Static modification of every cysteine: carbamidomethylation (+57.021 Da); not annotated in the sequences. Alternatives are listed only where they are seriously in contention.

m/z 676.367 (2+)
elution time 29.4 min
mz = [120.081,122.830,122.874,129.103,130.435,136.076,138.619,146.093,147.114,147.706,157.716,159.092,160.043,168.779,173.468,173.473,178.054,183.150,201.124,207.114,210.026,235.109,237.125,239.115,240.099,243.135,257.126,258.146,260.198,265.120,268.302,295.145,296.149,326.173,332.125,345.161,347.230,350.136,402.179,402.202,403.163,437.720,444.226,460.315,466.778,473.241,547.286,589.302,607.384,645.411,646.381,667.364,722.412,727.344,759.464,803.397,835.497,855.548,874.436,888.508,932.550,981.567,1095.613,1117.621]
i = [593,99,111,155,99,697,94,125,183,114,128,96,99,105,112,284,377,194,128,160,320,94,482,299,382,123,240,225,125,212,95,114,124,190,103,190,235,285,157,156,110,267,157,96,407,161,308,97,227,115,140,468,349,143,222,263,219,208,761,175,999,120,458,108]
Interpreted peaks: 147.114 [y1], 260.198 [y2], 347.230 [y3], 460.315 [y4], 607.384 [y5], 722.412 [y6], 835.497 [y7], 932.550 [y8], 466.778 [y8(2+)], 1095.613 [y9], 257.126 [b2], 129.103 [y1-H2O], 239.115 [b2-H2O], 240.099 [b2-NH3], 402.179 [b3-H2O], 403.163 [b3-NH3], 727.344 [b6-H2O], 667.364 [parent-H2O(2+)], 201.124 [internal-IS], 326.173 [internal-PID], 473.241 [internal-PIDF], 120.081 [imm. F], 136.076 [imm. Y]
Best candidate: QQYPIDFISLK
Conf.: confident
Mods: none; Molecular formula: C64H98N14O18; Calculated mass: 1350.7184 Da; Share of listed intensity explained: 48%; Backbone bonds with an ion: 9 of 10; Protein match: Uncharacterized protein (KsCSTR_20140, Q1Q2P7); Residues: 71-81; Species: Kuenenia stuttgartiensis; Neutral mass: 1350.719 Da

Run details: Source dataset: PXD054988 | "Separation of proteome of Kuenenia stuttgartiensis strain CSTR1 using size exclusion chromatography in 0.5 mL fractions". Sample from Candidatus Kuenenia stuttgartensis. French press lysis, SEC (Superdex 200, 100 mM ammonium bicarbonate), GAPDH internal standard, DTT/IAA, trypsin digestion, C18 desalting, nano-LC-MS/MS on Orbitrap Fusion, 60 min gradient. Sample details: run type: fraction series; strain: CSTR1; material: cell extract; extract: size exclusion fraction F4 (0.5 mL); fraction: F4. Digested with trypsin. The instrument was Orbitrap Fusion, and the fragmentation method was HCD.